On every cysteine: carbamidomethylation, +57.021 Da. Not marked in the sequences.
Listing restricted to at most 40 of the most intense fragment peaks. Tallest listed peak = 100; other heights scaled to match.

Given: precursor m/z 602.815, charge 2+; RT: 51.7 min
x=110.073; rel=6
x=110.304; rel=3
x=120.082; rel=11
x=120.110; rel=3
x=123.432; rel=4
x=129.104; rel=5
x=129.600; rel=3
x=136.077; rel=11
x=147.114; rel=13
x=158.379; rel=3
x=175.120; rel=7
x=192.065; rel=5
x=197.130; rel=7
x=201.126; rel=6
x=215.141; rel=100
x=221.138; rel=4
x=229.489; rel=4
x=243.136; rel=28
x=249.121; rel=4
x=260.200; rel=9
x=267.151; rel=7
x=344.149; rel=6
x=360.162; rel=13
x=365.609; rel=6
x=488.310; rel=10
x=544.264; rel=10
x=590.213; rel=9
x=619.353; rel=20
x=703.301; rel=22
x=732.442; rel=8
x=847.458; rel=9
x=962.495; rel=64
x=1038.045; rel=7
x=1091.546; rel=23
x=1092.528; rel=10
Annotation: 147.114 is y1, 260.200 is y2, 488.310 is y4, 619.353 is y5, 732.442 is y6, 847.458 is y7, 962.495 is y8, 1091.546 is y9, 243.136 is b2, 129.104 is y1-18, 215.141 is a2, 344.149 is int(DDL), 360.162 is int(DLM)
ID: IEDDLMDLIK (prob. 0.99)
Modifications: none
Bond coverage: 8 of 9
Source protein: Serine/threonine-protein phosphatase CPPED1 (CPPED1, Q9BRF8)
Measured neutral mass: 1203.615 Da

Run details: The sample was prepared from Homo sapiens. The peptide ions were fragmented by HCD.